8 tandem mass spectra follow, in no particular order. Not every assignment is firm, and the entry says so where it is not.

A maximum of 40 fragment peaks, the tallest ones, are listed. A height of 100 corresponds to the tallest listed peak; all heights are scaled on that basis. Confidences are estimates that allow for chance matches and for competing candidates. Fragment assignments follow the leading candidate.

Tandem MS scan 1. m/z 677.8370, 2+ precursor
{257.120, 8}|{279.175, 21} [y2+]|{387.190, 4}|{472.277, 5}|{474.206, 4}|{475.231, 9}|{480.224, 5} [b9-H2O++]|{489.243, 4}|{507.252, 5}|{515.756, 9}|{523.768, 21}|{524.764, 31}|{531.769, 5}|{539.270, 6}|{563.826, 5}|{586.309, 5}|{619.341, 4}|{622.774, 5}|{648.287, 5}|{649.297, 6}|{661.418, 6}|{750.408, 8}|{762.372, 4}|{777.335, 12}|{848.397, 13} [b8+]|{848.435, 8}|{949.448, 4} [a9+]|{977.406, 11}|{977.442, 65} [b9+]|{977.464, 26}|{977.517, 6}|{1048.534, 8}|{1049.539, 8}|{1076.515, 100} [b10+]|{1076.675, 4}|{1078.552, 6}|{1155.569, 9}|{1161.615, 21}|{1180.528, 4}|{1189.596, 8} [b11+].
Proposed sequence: SLGGRDFDEVLF
ID confidence: moderate

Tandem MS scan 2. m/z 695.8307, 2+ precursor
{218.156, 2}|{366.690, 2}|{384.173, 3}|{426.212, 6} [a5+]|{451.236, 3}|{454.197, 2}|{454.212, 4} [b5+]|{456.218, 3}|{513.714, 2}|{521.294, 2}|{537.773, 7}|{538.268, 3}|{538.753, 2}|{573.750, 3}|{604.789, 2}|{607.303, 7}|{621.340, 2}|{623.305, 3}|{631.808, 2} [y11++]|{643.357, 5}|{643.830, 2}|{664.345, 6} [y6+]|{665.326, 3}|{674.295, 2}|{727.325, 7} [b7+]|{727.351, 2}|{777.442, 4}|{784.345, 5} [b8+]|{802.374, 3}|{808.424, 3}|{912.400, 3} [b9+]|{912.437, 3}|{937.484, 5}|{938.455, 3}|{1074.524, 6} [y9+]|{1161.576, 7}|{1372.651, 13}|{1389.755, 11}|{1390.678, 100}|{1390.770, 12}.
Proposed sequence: GATSHC[Carbamidomethyl]LGQNFAK
ID confidence: high

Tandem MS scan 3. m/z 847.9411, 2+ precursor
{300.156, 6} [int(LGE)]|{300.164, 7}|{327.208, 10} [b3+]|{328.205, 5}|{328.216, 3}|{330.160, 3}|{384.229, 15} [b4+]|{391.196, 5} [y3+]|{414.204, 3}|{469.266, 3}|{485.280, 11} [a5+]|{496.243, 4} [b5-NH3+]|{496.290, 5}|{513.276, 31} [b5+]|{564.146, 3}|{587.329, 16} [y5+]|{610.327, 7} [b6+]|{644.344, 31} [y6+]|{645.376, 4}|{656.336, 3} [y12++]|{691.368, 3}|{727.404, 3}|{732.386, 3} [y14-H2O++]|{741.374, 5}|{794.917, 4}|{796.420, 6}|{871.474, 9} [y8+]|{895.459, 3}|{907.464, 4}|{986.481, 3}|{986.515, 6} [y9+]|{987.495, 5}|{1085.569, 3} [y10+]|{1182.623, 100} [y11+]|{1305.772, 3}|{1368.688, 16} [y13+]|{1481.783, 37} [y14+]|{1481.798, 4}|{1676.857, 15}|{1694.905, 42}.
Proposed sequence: NVLGEPVDNLGPVDTR
ID confidence: very high

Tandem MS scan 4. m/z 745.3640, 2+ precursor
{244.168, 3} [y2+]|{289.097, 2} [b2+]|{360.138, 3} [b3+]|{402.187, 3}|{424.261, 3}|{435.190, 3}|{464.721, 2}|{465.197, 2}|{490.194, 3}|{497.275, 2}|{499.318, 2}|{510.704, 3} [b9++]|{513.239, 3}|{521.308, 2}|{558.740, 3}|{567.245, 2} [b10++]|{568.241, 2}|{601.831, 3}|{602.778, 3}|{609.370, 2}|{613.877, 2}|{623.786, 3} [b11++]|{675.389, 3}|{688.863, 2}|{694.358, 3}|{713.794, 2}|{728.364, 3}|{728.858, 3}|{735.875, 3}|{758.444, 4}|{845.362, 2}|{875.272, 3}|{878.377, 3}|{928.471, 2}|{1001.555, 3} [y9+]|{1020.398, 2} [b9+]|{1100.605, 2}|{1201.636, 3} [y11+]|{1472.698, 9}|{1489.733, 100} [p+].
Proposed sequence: C[Carbamidomethyl]QAEDKGAC[Carbamidomethyl]LLPK
ID confidence: moderate

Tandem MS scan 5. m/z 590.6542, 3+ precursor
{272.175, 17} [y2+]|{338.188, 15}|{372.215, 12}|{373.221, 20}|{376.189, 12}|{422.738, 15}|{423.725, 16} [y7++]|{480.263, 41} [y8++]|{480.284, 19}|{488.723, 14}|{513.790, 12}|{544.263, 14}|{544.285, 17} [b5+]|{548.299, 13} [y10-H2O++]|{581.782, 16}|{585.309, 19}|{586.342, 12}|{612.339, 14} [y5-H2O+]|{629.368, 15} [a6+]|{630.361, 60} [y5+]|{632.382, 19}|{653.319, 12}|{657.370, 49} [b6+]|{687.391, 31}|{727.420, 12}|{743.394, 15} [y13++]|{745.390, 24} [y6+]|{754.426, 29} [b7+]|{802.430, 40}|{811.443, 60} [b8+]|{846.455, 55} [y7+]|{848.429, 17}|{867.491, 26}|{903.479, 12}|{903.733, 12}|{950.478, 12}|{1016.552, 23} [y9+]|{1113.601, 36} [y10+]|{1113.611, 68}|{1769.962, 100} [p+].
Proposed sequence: KGVSD[Carbamidomethyl]LPGLTDTEKPR
ID confidence: low
Runners-up: K[Carbamidomethyl]GVSDLPGLTDTEKPR [very low]; [Carbamidomethyl]-KGVSDLPGLTDTEKPR [very low]
The fragments leave the site open.

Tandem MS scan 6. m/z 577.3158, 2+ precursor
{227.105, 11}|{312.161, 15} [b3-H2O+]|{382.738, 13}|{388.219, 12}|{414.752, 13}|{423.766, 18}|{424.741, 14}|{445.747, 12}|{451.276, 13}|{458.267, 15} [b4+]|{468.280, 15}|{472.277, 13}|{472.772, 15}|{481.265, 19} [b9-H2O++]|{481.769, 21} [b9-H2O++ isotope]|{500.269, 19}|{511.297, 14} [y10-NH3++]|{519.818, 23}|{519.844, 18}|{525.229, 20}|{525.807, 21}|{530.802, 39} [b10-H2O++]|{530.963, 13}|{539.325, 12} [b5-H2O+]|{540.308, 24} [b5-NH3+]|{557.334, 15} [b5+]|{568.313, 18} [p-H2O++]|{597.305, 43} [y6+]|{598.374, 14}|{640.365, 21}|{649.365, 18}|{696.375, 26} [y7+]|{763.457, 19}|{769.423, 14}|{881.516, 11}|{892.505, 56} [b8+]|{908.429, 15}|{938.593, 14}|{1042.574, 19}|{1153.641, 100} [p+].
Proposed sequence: DTLKVPHTSVG
ID confidence: moderate

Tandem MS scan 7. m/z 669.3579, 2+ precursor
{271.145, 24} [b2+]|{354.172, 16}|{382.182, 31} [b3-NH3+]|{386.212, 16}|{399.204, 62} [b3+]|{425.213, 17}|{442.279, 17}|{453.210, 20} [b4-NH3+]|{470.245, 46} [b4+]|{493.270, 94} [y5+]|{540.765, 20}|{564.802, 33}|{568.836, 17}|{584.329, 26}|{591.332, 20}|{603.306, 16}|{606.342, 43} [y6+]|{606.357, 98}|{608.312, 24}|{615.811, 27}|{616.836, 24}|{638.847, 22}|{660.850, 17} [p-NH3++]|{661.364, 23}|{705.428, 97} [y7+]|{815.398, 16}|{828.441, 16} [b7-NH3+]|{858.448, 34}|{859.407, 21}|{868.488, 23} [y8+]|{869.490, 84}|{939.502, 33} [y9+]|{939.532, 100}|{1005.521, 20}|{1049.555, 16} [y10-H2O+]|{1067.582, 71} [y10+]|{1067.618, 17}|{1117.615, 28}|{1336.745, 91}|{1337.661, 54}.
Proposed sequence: [Carbamidomethyl]-VNQAYVIGTSTK
ID confidence: moderate

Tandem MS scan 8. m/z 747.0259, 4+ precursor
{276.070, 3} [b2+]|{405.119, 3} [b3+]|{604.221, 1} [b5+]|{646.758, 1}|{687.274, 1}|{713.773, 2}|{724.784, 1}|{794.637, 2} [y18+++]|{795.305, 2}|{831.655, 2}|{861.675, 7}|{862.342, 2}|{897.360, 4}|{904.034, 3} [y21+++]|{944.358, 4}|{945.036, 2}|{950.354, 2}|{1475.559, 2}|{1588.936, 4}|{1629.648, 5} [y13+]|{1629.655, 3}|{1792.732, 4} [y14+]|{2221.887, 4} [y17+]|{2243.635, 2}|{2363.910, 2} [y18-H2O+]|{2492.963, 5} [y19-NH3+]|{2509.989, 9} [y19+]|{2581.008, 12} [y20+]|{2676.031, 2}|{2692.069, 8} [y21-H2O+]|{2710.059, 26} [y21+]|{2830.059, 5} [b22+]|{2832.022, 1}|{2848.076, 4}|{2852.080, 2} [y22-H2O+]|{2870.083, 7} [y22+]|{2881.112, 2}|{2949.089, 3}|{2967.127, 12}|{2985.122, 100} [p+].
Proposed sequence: DC[Carbamidomethyl]EAQC[Carbamidomethyl]YEHYPHSC[Carbamidomethyl]KGEC[Carbamidomethyl]EHHDH
ID confidence: high

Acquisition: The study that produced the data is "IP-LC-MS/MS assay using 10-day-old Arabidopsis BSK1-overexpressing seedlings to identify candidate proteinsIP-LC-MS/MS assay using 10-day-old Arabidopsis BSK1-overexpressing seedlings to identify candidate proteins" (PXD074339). Organism of origin: Arabidopsis thaliana. Digestion of the proteins employed trypsin. The spectra come from timsTOF Pro, and fragmentation was by CID.